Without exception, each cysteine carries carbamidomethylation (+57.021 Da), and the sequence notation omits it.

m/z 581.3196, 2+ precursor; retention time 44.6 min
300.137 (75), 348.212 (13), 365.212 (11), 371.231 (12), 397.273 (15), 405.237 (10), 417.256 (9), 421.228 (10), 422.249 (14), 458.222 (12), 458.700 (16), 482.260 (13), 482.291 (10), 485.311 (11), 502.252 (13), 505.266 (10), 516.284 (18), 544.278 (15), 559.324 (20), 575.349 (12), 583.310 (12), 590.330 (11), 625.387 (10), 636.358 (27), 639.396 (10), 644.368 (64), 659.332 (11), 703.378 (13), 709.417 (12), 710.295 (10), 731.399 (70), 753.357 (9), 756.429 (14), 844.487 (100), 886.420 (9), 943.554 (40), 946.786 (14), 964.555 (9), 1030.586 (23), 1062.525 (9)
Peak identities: 644.368 [y6]; 731.399 [y7]; 844.487 [y8]; 943.554 [y9]; 1030.586 [y10]; 300.137 [b3-H2O]
Ranked matches:
#1 MSVLSAVEGLR (confidence 99%)
Modifications: none; Monoisotopic mass: 1160.6223 Da; Precursor mass error: +2.0 ppm; Share of listed intensity explained: 47%; Cleavages seen: 5 of 10; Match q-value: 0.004; From protein: Probable potassium transport system protein Kup (kup, B8GXM1); Peptide ends: one end was not made by the enzyme; Order not fixed by the main ion series: A6-R11

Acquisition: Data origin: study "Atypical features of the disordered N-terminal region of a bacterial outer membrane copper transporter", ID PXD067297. Organism of origin: Caulobacter vibrioides NA1000. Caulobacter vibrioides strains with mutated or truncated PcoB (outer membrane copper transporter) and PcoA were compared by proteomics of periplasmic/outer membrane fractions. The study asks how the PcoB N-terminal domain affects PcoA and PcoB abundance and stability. Sample details: strain: NA1000; medium: PYE. Proteolysis was carried out with trypsin. Acquisition was done on timsTOF Pro.